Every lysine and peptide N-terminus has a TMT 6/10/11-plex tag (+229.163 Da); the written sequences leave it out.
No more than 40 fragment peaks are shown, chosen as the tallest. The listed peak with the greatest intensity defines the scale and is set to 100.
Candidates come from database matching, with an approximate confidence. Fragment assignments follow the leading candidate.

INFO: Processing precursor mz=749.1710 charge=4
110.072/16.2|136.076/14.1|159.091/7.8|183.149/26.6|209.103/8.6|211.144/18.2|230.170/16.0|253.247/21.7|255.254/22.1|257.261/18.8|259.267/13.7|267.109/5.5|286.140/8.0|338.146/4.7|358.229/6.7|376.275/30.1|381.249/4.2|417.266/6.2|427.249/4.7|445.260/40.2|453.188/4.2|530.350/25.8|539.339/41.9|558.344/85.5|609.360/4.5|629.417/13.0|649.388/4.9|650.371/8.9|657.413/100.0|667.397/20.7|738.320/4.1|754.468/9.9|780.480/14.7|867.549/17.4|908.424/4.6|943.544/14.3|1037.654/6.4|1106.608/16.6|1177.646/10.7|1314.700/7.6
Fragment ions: imm(H) = 110.072 | imm(Y) = 136.076 | imm(W) = 159.091 | internal PL-CO = 183.149 | internal HA = 209.103 | internal PL = 211.144 | intact tag = 230.170 | internal EH = 267.109 | internal GID = 286.140 | internal EHA = 338.146 | b2 = 358.229 | y1 = 376.275 | internal PLLG = 381.249 | a3 = 417.266 | b3-H2O = 427.249 | b3 = 445.260 | internal WEH = 453.188 | a4 = 530.350 | y2 = 539.339 | b4 = 558.344 | internal PLLGID = 609.360 | a5 = 629.417 | y3-H2O = 649.388 | y3-NH3 = 650.371 | b5 = 657.413 | y3 = 667.397 | b6 = 754.468 | y4 = 780.480 | b7 = 867.549 | y5 = 943.544 | b9 = 1037.654 | y6 = 1106.608 | y7 = 1177.646 | y8 = 1314.700
Peptide: GASLVPLLGIDVWEHAYYLQYK
Match confidence: 0.99
Cleavages seen: 15 of 21 | Residues whose order the peaks leave open: G1-A2, L8-G9, I10-E14

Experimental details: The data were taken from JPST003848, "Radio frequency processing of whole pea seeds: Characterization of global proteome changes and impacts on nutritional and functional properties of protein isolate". Origin (species): Lathyrus oleraceus subsp. oleraceus. Recorded for this sample: material: seed protein isolate. The protein sample was treated with trypsin for digestion. The mass spectrometer was Q Exactive.